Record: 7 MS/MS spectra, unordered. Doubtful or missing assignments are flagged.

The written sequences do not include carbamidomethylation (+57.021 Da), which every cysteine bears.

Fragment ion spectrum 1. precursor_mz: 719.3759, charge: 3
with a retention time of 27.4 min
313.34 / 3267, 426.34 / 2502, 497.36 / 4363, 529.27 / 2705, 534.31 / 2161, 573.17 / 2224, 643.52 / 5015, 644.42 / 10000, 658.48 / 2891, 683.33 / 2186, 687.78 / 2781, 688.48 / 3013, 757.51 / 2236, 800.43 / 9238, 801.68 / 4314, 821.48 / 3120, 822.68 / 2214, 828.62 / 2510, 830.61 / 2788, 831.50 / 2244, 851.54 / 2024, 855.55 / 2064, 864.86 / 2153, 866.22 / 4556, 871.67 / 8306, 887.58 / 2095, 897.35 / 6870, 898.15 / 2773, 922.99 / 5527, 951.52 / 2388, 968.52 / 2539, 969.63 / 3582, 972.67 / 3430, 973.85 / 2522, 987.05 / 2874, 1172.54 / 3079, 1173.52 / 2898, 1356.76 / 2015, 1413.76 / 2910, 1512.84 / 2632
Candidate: VIESTQDLGNDLAGVM[Oxidation]ALQR[Label:13C(6)15N(4)] (confidence 99%)
Calculated monoisotopic mass: 2155.0819 Da
Mass error: +11.1 ppm
From protein: Spectrin beta chain, non-erythrocytic 1 (Sptbn1, Q62261)
Residues: 977-996
Interpreted peaks: {"313.34": "y2", "426.34": "y3", "497.36": "y4", "529.27": "b10++", "643.52": "b12++", "644.42": "y5", "658.48": "b6", "800.43": "y7", "821.48": "b16-H2O++", "830.61": "b16++", "855.55": "y16-H2O++", "864.86": "y16++", "866.22": "b17++", "871.67": "y8", "972.67": "y18++", "1172.54": "b11", "1356.76": "b13", "1413.76": "b14", "1512.84": "b15"}

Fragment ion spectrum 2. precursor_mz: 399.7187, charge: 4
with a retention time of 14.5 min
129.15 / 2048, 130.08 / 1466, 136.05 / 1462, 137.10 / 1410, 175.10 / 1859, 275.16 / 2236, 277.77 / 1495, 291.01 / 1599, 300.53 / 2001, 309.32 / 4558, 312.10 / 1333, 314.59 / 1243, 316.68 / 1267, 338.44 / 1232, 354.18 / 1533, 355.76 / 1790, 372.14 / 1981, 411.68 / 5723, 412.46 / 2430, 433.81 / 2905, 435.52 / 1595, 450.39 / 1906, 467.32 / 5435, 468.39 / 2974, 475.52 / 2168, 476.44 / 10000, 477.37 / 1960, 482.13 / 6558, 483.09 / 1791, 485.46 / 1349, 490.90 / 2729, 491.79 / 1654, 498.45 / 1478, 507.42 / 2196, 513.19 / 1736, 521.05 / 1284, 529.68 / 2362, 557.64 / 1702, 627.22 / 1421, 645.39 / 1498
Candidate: not identified

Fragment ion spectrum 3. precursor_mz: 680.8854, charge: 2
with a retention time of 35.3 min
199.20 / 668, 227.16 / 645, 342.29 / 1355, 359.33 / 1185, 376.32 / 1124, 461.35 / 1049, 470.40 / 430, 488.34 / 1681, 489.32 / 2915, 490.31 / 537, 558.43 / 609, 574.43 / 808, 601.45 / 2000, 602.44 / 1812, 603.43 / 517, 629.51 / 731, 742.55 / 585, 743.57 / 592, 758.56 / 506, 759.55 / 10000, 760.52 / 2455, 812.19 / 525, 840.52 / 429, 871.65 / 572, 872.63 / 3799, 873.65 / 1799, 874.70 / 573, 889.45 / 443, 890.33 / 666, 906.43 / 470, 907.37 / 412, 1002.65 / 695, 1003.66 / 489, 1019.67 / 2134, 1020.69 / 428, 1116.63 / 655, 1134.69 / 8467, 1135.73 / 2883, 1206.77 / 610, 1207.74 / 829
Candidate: IIDFLSALEGFK[Label:13C(6)15N(2)] (confidence 99%)
Calculated monoisotopic mass: 1359.7530 Da
Mass error: +2.4 ppm
From protein: DNA mismatch repair protein Msh6 (Msh6, P54276)
Residues: 852-863
Interpreted peaks: {"199.20": "a2", "227.16": "b2", "342.29": "b3", "359.33": "y3", "461.35": "a4", "470.40": "y4-H2O", "488.34": "y4", "489.32": "b4", "490.31": "b4 isotope", "574.43": "a5", "601.45": "y5", "602.44": "b5", "603.43": "b5 isotope", "759.55": "y7", "760.52": "b7", "872.63": "y8", "873.65": "b8", "874.70": "b8 isotope", "1019.67": "y9", "1020.69": "y9 isotope", "1116.63": "y10-H2O", "1134.69": "y10", "1135.73": "y10 isotope", "1206.77": "b11"}

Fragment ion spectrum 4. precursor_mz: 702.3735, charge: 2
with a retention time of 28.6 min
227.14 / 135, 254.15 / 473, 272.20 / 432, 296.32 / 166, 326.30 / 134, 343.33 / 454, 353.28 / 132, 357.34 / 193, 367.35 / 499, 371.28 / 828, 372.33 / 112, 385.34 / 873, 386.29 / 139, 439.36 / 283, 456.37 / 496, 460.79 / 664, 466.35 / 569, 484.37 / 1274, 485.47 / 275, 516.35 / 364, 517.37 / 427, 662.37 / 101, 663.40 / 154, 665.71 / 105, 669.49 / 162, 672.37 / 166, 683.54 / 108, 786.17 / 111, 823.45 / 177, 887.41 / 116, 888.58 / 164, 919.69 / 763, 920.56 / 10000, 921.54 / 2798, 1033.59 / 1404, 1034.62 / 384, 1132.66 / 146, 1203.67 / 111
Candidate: VTAVIPCFPYAR[Label:13C(6)15N(4)] (confidence 99%)
Calculated monoisotopic mass: 1402.7307 Da
Mass error: +1.3 ppm
Interpreted peaks: {"254.15": "b3-H2O", "272.20": "b3", "343.33": "a4", "353.28": "b4-H2O", "371.28": "b4", "372.33": "b4 isotope", "456.37": "a5", "460.79": "y7++", "466.35": "b5-H2O", "484.37": "b5", "485.47": "b5 isotope", "516.35": "y4", "517.37": "y8++", "663.40": "y5", "920.56": "y7", "921.54": "y7 isotope", "1033.59": "y8", "1034.62": "y8 isotope"}

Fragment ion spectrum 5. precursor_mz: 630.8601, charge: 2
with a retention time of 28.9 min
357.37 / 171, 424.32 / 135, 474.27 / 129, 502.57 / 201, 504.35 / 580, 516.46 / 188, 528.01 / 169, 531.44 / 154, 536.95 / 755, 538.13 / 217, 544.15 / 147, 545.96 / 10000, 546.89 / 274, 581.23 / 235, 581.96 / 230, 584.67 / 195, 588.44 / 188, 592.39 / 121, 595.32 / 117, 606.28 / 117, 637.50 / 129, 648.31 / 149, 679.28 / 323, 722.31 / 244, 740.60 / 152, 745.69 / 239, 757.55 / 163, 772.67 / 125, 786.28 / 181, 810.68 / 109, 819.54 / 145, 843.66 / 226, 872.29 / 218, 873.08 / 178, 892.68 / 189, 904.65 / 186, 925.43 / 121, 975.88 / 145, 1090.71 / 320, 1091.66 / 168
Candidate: VAPTFQLFATR[Label:13C(6)15N(4)] (confidence 99%)
Calculated monoisotopic mass: 1259.6902 Da
Mass error: +12.3 ppm
From protein: Midasin (Mdn1, A2ANY6)
Residues: 434-444
Interpreted peaks: {"504.35": "y4", "536.95": "y9-H2O++", "545.96": "y9++", "745.69": "y6", "1090.71": "y9", "1091.66": "y9 isotope"}

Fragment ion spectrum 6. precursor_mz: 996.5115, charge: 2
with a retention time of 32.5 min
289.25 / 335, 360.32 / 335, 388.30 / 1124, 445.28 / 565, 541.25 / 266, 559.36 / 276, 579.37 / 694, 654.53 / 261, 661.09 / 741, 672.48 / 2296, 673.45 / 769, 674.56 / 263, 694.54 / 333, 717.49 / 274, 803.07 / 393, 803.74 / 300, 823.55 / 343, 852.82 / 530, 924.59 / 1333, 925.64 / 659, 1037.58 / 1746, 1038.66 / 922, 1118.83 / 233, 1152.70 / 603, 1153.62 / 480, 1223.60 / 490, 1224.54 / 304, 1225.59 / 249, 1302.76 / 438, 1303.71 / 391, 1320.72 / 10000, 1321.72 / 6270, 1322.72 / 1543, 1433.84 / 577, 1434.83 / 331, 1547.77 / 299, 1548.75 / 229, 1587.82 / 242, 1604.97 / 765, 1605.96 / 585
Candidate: [Formyl]-LFVGNLPADITEDEFKR (confidence 85%)
Calculated monoisotopic mass: 1991.0000 Da
Mass error: +4.2 ppm
From protein: Splicing factor, proline- and glutamine-rich (Sfpq, Q8VIJ6)
Residues: 291-307
Interpreted peaks: {"289.25": "b2", "360.32": "a3", "388.30": "b3", "445.28": "b4", "541.25": "b5-H2O", "559.36": "b5", "579.37": "y4", "654.53": "b6-H2O", "661.09": "y11++", "672.48": "b6", "673.45": "b6 isotope", "694.54": "y5", "717.49": "y12++", "803.07": "y14++", "924.59": "y7", "925.64": "y7 isotope", "1037.58": "y8", "1038.66": "y8 isotope", "1223.60": "y10", "1224.54": "y10 isotope", "1302.76": "y11-H2O", "1320.72": "y11", "1321.72": "y11 isotope", "1433.84": "y12", "1434.83": "y12 isotope", "1547.77": "y13", "1548.75": "y13 isotope", "1587.82": "y14-NH3", "1604.97": "y14", "1605.96": "y14 isotope"}

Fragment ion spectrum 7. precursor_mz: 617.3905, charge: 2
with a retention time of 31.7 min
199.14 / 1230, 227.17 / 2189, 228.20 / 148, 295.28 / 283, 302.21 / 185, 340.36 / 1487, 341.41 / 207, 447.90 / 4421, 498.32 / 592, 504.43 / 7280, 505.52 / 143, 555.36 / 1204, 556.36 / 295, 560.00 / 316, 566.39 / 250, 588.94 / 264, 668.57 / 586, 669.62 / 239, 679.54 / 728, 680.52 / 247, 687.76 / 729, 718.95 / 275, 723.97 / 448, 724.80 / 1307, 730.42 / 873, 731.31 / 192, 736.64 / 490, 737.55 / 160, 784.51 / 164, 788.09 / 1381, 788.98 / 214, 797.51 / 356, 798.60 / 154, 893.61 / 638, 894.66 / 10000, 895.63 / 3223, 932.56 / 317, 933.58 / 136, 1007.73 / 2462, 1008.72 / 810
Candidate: LILPELGPVFK[Label:13C(6)15N(2)] (confidence 99%)
Calculated monoisotopic mass: 1232.7624 Da
Mass error: +3.3 ppm
From protein: SCY1-like protein 2 (Scyl2, Q8CFE4)
Residues: 408-418
Interpreted peaks: {"199.14": "a2", "227.17": "b2", "302.21": "y2", "340.36": "b3", "447.90": "y8++", "498.32": "y4", "504.43": "y9++", "555.36": "y5", "556.36": "y5 isotope", "566.39": "b5", "668.57": "y6", "669.62": "y6 isotope", "679.54": "b6", "680.52": "b6 isotope", "736.64": "b7", "737.55": "b7 isotope", "797.51": "y7", "798.60": "y7 isotope", "894.66": "y8", "895.63": "y8 isotope", "932.56": "b9", "933.58": "b9 isotope", "1007.73": "y9", "1008.72": "y9 isotope"}

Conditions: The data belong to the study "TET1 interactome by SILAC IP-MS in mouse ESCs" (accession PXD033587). The material is from Mus musculus. The study asks whether TET1 has catalytic activity-independent functions at bivalent genes in mouse embryonic stem cells by mapping its protein interactome. FLAG-tagged TET1 immunoprecipitates were compared with empty-vector immunoprecipitates by SILAC, in two label-swapped biological replicates. Sample conditions: material: embryonic stem cells; silac mix: empty vector IP (light) vs Tet1 FLAG IP (heavy). Peptides were produced with trypsin as the protease. The instrument in this experiment was LTQ Orbitrap Velos; ions were fragmented by CID. Fragment masses are of low resolution, good to about 0.5 m/z.